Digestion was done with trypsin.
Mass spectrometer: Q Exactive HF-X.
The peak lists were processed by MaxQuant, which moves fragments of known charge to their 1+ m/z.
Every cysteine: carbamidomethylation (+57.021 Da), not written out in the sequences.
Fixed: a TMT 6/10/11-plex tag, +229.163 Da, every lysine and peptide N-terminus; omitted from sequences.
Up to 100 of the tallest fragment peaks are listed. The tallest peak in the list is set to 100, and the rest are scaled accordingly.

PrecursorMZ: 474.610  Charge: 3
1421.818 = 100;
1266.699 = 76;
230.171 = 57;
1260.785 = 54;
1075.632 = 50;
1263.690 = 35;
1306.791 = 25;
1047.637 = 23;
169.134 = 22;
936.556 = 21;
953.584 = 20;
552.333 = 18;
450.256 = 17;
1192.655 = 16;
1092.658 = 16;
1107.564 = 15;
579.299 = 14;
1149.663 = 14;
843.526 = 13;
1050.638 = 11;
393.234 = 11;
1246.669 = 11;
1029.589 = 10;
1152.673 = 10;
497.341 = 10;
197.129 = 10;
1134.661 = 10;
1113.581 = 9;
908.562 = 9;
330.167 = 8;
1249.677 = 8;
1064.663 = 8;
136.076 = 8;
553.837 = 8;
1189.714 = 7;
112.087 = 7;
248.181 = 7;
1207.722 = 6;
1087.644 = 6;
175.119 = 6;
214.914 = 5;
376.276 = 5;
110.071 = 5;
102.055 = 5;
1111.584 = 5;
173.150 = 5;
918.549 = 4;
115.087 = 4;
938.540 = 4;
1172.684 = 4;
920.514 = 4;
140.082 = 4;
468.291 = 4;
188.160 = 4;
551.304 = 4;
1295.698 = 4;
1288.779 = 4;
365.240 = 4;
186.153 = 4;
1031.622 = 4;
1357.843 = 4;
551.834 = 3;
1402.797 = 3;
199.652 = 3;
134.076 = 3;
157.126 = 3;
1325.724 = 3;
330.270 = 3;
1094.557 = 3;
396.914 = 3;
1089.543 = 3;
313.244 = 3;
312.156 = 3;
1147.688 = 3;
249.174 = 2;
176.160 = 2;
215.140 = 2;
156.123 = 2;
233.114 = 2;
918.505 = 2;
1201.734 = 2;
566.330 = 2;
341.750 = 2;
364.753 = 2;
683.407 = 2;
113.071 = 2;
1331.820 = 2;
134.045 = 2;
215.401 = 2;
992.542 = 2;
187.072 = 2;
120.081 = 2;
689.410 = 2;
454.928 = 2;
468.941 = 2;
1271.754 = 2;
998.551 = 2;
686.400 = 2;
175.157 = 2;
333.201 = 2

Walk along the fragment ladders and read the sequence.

The 3+ precursor ion, m/z 474.610, has neutral mass 1420.808 Da.

y series from the C-terminal end, starting value H2O + H+ (19.018):
y1 134.045: +115.027 = D
y2 233.114: +99.069 = V
y3 330.167: +97.053 = P
y5 843.526: +513.359 = a gap, perhaps K(+229.16) + R
y 1029.589: +186.063 = a gap, perhaps W, or A + D, or E + G
Between the last y ion and the whole peptide (MH+): 392.23 = Y with the terminal +229.16

b series | from N-terminus | start H+ (1.007):
b1 393.234: +392.227 = Y with the terminal +229.16
b2 450.256: +57.022 = G
b3 579.299: +129.043 = E
b4 936.556: +357.257 = K(+229.16)
b5 1092.658: +156.102 = R
b6 1189.714: +97.056 = P
b7 1288.779: +99.065 = V
Step from the final b ion to the whole peptide (MH+ - H2O): 115.03 = D

The match is the peptide YGEKRPVD. Its calculated mass is 1420.808 Da.

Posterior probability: 99%
Marked peaks: prec = 1421.82 | cleaved tag = 230.17 | a7 = 1260.79 | b5-17 = 1075.63 | b4 = 936.56 | b2 = 450.26 | b5 = 1092.66 | b3 = 579.30 | y5 = 843.53 | b1 = 393.23 | y7 = 1029.59 | a4 = 908.56 | y3 = 330.17 | a5 = 1064.66 | imm(Y) = 136.08 | b6 = 1189.71 | imm(R-17) = 112.09 | imm(E) = 102.06 | b4-18 = 918.55 | b6-17 = 1172.68 | a3 = 551.30 | b7 = 1288.78 | a1 = 365.24 | y3-18 = 312.16 | y2 = 233.11 | y1 = 134.05 | b7-17 = 1271.75